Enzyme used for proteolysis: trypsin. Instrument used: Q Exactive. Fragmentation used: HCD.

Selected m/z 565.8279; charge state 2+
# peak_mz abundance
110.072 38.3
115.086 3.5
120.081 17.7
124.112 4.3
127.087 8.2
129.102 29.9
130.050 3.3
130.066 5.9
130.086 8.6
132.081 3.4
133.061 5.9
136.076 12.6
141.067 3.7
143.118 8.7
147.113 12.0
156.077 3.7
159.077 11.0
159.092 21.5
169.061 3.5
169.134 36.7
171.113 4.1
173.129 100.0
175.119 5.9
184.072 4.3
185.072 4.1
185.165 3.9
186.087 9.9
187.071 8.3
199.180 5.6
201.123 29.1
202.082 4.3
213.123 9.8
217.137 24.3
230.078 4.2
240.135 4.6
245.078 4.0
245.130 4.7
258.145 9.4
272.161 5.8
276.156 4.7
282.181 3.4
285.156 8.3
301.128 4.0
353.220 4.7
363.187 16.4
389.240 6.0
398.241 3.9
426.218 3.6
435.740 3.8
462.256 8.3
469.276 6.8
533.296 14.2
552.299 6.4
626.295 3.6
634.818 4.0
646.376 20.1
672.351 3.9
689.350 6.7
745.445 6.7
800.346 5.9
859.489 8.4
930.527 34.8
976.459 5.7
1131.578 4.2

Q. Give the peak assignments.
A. 129.10 y1-H2O, 130.09 y1-NH3, 143.12 int VA-CO, 147.11 y1, 171.11 int VA, 173.13 a2, 186.09 int AN, 201.12 b2, 258.15 y2-H2O, 272.16 b3, 276.16 y2, 285.16 int VAN, 363.19 y3, 398.24 int ANVI, 462.26 y4, 533.30 y5, 646.38 y6, 745.45 y7, 859.49 y8, 930.53 y9

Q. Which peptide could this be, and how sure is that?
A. TVANVIAVSEK
Match probability: 0.99
Not ruled out: -

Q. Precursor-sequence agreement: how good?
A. Compared with the calculated m/z (565.8244), the error amounts to +6.1 ppm.

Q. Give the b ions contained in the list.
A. b2 and b3.

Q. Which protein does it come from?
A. ATP-dependent RNA helicase ROK1 (BJF96_g662, A0AA44WRR7), residues 645 to 655 (other genes whose proteins hold it: 1).

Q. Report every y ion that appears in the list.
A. y1, y2, y3, y4, y5, y6, y7, y8 and y9.